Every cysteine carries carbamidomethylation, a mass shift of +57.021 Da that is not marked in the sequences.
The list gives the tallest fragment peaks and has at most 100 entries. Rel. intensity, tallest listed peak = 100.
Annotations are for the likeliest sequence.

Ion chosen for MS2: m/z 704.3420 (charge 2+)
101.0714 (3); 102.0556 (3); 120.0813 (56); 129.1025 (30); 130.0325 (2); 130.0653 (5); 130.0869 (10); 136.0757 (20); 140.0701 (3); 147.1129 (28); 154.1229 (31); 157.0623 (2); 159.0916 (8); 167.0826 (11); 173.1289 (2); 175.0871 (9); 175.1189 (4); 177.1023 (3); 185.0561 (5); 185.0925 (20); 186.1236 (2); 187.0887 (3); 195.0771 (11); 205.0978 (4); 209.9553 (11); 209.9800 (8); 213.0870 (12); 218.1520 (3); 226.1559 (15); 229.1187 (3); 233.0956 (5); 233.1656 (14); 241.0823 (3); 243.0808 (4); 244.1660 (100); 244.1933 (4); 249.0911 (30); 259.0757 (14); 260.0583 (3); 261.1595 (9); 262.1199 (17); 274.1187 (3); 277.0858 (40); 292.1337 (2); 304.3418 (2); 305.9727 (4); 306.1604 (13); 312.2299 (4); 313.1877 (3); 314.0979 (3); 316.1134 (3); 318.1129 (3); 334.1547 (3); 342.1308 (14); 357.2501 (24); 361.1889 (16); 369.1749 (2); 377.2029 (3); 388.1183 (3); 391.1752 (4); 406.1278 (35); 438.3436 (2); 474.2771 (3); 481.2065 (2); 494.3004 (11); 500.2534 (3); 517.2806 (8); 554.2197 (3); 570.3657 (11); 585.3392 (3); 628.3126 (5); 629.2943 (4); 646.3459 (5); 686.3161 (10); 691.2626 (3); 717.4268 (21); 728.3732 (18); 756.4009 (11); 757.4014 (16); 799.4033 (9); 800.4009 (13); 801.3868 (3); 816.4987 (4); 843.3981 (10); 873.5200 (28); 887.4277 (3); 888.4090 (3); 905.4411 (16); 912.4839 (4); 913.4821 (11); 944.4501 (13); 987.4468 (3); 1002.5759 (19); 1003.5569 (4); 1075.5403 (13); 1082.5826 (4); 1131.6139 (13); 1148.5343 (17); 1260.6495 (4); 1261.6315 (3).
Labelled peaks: 102.0556 = imm(E), 120.0813 = imm(F), 129.1025 = y1-H2O+, 130.0869 = y1-NH3+, 147.1129 = y1+, 213.0870 = b2-CH4SO+, 226.1559 = y2-H2O+, 244.1660 = y2+, 249.0911 = a2+, 259.0757 = b2-H2O+, 262.1199 = FN internal, 277.0858 = b2+, 316.1134 = EEG internal, 342.1308 = b3-CH4SO+, 357.2501 = y3+, 361.1889 = VFN internal, 388.1183 = b3-H2O+, 406.1278 = b3+, 570.3657 = y5+, 691.2626 = b6+, 717.4268 = y6+, 816.4987 = y7+, 873.5200 = y8+, 987.4468 = b9-CH4SO+, 1131.6139 = y10+, 1260.6495 = y11+
Shortlist:
1) M(ox)EEEGVFNVLPK (prob. 0.99)
Precursor mass error: -4.1 ppm | Share of listed intensity explained: 51% | Bonds covered: 10 of 11 | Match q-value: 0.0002 | Taxon: Clostridioides difficile | Stretches of unproven order: N8-V9
Apparently also in the isolation window: EMGFTDGSVYFR/2 at m/z 704.81, with 175.1189 = y1+, 318.1129 = b3+, 728.3732 = y6+, 843.3981 = y7+, 944.4501 = y8+, 1148.5343 = y10+

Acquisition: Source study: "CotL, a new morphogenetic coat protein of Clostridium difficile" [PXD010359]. Organism(s): Clostridioides difficile 630. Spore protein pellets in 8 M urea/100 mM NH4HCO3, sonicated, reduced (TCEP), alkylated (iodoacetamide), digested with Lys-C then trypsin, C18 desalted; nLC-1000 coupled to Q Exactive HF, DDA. The protein sample was treated with trypsin for digestion. Data were collected with HCD fragmentation on Q Exactive HF.